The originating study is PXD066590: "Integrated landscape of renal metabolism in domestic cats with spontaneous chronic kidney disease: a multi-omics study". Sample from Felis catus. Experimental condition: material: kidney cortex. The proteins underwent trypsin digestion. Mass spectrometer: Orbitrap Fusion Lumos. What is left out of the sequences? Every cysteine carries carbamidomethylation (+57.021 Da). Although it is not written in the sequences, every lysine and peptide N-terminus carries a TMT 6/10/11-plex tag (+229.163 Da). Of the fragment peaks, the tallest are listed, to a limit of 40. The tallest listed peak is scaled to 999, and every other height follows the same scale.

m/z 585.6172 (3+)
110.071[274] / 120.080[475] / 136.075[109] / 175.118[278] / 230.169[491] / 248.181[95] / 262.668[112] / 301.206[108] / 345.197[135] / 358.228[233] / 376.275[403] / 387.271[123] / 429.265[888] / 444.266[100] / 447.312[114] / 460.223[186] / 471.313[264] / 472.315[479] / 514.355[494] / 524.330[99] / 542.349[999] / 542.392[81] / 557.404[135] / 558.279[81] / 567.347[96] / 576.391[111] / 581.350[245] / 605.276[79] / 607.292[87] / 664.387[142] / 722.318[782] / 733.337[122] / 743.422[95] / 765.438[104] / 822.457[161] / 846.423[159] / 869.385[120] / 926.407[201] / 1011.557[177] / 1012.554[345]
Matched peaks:
* 175.118 = y1
* 387.271 = y3
* 524.330 = y4
* 262.668 = y4 2+
* 581.350 = y5
* 345.197 = b1
* 460.223 = b2
* 607.292 = b3
* 722.318 = b4
* 869.385 = b5
* 926.407 = b6
* 664.387 = y6-CH4SO
* 765.438 = y7-CH4SO
* 822.457 = y8-CH4SO
* 110.071 = H immonium
* 120.080 = F immonium
* 230.169 = whole tag
Matches: {"DDFDFGTM[Oxidation]GHVIR": "99%"}
PTMs: oxidation on M8
Theoretical neutral mass: 1753.8297 Da
Taxon: Felis catus
Measured neutral mass: 1753.830 Da